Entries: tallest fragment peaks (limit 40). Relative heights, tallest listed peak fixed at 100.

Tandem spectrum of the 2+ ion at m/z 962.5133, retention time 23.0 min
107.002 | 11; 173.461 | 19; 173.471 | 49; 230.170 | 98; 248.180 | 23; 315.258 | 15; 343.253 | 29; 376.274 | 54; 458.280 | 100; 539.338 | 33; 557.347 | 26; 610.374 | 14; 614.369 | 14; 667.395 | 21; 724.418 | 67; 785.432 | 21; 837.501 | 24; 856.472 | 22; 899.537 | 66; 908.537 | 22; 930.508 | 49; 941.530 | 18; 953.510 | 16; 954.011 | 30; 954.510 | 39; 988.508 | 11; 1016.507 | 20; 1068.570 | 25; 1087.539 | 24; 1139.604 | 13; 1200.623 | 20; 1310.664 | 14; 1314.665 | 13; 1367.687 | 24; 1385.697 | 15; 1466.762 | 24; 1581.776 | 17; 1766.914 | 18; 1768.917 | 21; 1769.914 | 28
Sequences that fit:
#1 (tmt)-LDVGGNAC(cam)ALGGAYK(tmt) [90%]
Modifications: a TMT 6/10/11-plex tag on the N-terminus, carbamidomethylation on C8 and a TMT 6/10/11-plex tag on K15
Molecular formula: C78[13C]8H140N20[15N]2O25S
Calculated mass: 1923.0290 Da
Explained intensity: 74%
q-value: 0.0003
Protein match: Xylulose kinase (CTHT_0022560, G0S4E8)
Protein positions: 496-510
Measured neutral mass: 1923.012 Da
Fragment matches: 230.17 whole tag, 315.26 a(1), 343.25 b(1), 376.27 y(1), 458.28 b(2), 539.34 y(2), 557.35 b(3), 610.37 y(3), 614.37 b(4), 667.40 y(4), 724.42 y(5), 785.43 b(6), 837.50 y(6), 856.47 b(7), 908.54 y(7), 953.51 precursor-H2O(2+), 954.01 precursor-NH3(2+), 954.51 precursor-NH3(2+) M+1, 988.51 a(8), 1016.51 b(8), 1068.57 y(8), 1087.54 b(9), 1139.60 y(9), 1200.62 b(10), 1310.66 y(11), 1314.67 b(12), 1367.69 y(12), 1385.70 b(13), 1466.76 y(13), 1581.78 y(14)

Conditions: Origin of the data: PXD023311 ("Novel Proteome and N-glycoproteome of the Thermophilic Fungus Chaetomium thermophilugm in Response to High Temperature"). Biological source: Thermochaetoides thermophila. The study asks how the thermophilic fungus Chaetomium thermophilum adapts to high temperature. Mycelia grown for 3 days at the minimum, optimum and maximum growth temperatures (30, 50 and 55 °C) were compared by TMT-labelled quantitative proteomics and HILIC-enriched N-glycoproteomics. The sample: strain: CGMCC 3.17990; material: mycelium; medium: CCM medium; time: 3 days growth; temperature: 30, 50 and 55 °C mixed in one TMT set; fraction: 12. Protease: trypsin. Instrument = Q Exactive Plus; fragmentation = HCD.